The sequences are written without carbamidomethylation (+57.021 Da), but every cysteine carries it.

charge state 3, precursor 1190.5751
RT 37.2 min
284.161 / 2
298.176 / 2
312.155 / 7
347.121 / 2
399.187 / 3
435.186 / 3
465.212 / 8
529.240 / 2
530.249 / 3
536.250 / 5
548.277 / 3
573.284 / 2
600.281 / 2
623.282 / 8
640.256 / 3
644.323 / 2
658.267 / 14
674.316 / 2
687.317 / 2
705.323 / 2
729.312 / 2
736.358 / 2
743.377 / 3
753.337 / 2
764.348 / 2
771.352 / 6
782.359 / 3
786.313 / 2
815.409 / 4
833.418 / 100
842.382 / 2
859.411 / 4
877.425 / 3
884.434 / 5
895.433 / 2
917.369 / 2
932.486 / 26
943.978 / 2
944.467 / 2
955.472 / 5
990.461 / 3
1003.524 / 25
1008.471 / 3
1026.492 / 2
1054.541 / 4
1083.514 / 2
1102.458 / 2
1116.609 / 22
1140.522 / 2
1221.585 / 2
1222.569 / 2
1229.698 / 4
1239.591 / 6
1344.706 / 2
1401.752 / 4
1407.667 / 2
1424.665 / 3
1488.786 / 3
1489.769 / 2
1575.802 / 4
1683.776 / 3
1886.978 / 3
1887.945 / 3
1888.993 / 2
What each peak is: y(4) = 465.212, y(5) +A = 536.250, y(6) +S = 623.282, y(7) +L = 736.358, y(8) +P = 833.418, y(9) +V = 932.486, y(10) +A = 1003.524, y(11) +L = 1116.609, y(12) +I = 1229.698, y(13) +D = 1344.706, y(14) +G = 1401.752, y(15) +S = 1488.786, y(16) +S = 1575.802, y(19) +PDV = 1886.978, y(19) 2+ = 943.978, b(7) = 782.359, b(8) +L = 895.433, b(9) +M = 1026.492, b(10) +N = 1140.522, b(11) +V = 1239.591, b(13) +NA = 1424.665, b(16) +MGA = 1683.776, y(8)-H2O = 815.409, b(4)-H2O = 435.186, b(5)-H2O = 548.277, b(7)-H2O = 764.348, b(8)-H2O = 877.425, b(9)-H2O = 1008.471, b(11)-H2O = 1221.585, b(11)-NH3 = 1222.569, b(13)-NH3 = 1407.667, internal PLS = 298.176, internal PDV = 312.155, internal SSGD = 347.121, internal PDVS = 399.187, internal PLSAC = 529.240, internal PLSACA = 600.281
Interpretation: YSTTITDLMNVNAMGAPDVSSGDILAVPLSACASK
Chance of being right: 0.99
Mods: only the fixed ones
Formula: C151H249N39O54S3
Monoisotopic mass: 3568.7099 Da
Error: -1.8 ppm
Intensity explained: 77%
Bond coverage: 20 of 34
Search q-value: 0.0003
From protein: LysM domain-containing GPI-anchored protein 1 (LYM1, Q93ZH0)
Stretches of unproven order: Y1-D7, N12-A13, M14-A16, P17-V19, C32-K35

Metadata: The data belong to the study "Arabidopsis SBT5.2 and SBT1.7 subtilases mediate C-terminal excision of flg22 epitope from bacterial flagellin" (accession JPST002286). Sample conditions: organism: Arabidopsis thaliana; strain: Columbia; material: native 2D gel piece of submerged culture medium; genotype: wild type; medium: B5 liquid medium with 1% sucrose; extract: in-gel Lys-C/trypsin digest. Protease for the digest: trypsin. Tandem mass spectra were obtained on Q Exactive by means of HCD fragmentation.